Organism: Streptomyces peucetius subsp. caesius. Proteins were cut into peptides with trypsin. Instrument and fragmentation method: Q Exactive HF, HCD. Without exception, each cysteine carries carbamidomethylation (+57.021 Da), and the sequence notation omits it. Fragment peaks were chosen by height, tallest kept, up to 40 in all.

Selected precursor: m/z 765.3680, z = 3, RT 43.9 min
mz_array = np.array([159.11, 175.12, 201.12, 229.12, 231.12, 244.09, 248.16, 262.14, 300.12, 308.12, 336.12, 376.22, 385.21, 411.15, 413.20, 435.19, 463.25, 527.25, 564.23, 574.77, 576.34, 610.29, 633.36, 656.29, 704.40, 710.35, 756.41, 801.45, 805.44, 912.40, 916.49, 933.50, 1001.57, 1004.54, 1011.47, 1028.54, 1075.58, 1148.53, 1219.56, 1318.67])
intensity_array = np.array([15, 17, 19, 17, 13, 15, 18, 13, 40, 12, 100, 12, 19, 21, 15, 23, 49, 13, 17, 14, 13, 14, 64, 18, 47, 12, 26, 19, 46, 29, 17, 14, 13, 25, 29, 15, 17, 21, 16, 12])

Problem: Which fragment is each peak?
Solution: 248.16 y2, 376.22 y3, 463.25 y4, 576.34 y5, 633.36 y6, 704.40 y7, 805.44 y8, 933.50 y9, 1004.54 y10, 1075.58 y11, 1318.67 y13, 336.12 b3, 435.19 b4, 564.23 b5, 308.12 a3, 201.12 internal-LS, 229.12 internal-VE, 244.09 internal-NE, 300.12 internal-PSD, 413.20 internal-VEPS, 527.25 internal-PSDIN, 656.29 internal-PSDINE

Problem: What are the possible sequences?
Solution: DGYVEPSDINEAAQTAGLSQTK (very strong)